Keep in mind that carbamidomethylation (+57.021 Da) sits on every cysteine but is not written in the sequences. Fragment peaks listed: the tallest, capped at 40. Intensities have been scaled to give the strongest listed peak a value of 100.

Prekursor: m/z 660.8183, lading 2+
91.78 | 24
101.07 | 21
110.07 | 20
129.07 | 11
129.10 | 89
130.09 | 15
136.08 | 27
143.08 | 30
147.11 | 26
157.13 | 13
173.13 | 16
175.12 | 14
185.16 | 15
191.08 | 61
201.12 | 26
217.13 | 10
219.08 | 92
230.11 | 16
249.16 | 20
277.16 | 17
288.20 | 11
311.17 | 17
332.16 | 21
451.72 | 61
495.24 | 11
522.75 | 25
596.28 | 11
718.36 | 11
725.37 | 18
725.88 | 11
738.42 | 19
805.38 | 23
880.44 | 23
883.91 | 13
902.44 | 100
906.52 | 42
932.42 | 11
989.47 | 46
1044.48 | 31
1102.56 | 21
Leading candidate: SMLSPSGSCGPIK (99%)
PTMs: only the fixed ones | Molecular formula: C54H93N15O19S2 | Monoisotopic mass: 1319.6214 Da | Precursor error: +0.5 ppm | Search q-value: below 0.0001 | Protein match: General transcription factor II-I (Gtf2i, Q9ESZ8) | Species: Mus musculus | Neutral mass: 1319.622 Da | Residues the ladder does not order: S1-M2, G7-I12
Identified fragments: 902.44 y9, 219.08 b2, 129.10 y1-H2O, 191.08 a2, 451.72 y9(2+), 989.47 y10, 201.12 int. LS, 147.11 y1, 805.38 y8, 1102.56 y11, 332.16 b3, 173.13 int. LS-CO, 130.09 y1-NH3, 718.36 y7, 495.24 y10(2+)

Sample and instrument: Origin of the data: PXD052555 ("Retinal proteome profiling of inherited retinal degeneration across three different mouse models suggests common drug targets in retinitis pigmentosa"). The sample was prepared from Mus musculus. Frozen retinas ground in liquid nitrogen, lysed in SDC buffer, reduced with TCEP, alkylated with chloroacetamide, digested with Lys-C and trypsin, desalted on C18; label-free DDA LC-MS/MS on Q Exactive, MaxQuant/MaxLFQ quantification. Conditions of this sample: material: retina; genotype: Pde6b rd10 homozygous; health: retinitis pigmentosa model; time: postnatal day 38; setting: dark rearing to postnatal day 28, then cyclic light rearing for 9 days; sex: male. The proteins had been digested by trypsin. Note that the data were acquired on Q Exactive with HCD fragmentation.